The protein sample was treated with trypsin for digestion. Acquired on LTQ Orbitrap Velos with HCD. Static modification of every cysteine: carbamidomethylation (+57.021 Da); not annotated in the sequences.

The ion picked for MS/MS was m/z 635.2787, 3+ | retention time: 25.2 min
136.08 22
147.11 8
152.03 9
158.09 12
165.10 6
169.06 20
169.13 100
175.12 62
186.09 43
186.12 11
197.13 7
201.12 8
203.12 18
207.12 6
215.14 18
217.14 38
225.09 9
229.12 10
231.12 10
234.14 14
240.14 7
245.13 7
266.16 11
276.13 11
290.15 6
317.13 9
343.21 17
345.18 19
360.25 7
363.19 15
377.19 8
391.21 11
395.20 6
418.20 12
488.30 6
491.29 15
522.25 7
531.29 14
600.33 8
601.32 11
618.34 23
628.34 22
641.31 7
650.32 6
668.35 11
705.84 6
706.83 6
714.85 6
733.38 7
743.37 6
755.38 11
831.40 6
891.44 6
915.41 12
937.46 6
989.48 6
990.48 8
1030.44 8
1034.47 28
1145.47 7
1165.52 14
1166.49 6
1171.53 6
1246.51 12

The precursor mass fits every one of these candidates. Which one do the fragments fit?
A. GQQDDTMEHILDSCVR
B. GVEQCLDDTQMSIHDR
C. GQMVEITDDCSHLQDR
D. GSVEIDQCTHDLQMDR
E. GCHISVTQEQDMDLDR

C - GQMVEITDDCSHLQDR.

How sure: very high, 99%
Matched peaks: a2 (158.09); b2-NH3 (169.06); y1 (175.12); b2 (186.09); y2 (290.15); b3 (317.13); y3 (418.20); y4 (531.29); y5 (668.35); y6 (755.38); y7 (915.41); y8 (1030.44); y9 (1145.47); y10 (1246.51)